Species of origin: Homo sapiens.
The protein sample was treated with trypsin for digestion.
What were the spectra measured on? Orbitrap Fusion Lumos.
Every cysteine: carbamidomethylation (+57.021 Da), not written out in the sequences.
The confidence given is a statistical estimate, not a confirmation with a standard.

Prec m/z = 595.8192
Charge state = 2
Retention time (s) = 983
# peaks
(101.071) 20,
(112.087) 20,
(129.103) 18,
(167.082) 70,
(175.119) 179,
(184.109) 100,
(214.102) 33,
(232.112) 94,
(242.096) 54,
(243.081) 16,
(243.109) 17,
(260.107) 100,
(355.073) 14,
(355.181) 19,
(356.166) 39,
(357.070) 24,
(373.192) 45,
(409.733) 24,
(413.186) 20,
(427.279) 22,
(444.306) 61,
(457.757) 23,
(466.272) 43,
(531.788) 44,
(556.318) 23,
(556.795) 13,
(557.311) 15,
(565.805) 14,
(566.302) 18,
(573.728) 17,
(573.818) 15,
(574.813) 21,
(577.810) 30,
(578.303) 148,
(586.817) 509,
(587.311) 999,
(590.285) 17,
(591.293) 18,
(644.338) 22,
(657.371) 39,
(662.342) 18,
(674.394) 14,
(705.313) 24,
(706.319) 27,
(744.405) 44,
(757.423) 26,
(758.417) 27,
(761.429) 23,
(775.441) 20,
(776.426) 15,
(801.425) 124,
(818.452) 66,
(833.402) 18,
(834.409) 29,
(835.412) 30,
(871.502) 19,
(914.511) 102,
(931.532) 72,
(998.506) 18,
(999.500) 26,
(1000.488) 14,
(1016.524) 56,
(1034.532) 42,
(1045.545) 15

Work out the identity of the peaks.
175.119: y1+ +R, 444.306: y3+ +LR, 674.394: y5+ +TE, 761.429: y6+ +S, 818.452: y7+ +G, 409.733: y7++, 931.532: y8+ +L, 466.272: y8++, 531.788: y9++ +M, 260.107: b2+ +QM, 373.192: b3+ +L, 1016.524: b9+, 427.279: y3-NH3+, 556.318: y4-NH3+, 657.371: y5-NH3+, 744.405: y6-NH3+, 801.425: y7-NH3+, 914.511: y8-NH3+, 457.757: y8-NH3++, 1045.545: y9-NH3+, 242.096: b2-H2O+, 243.081: b2-NH3+, 355.181: b3-H2O+, 356.166: b3-NH3+, 413.186: b4-NH3+, 998.506: b9-H2O+, 999.500: b9-NH3+, 101.071: a1+, 232.112: a2+, 586.817: p-H2O++, 587.311: p-NH3++, 112.087: R-NH3 immonium

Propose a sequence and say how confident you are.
{"QMLGSTELRR": "very high, 99%"}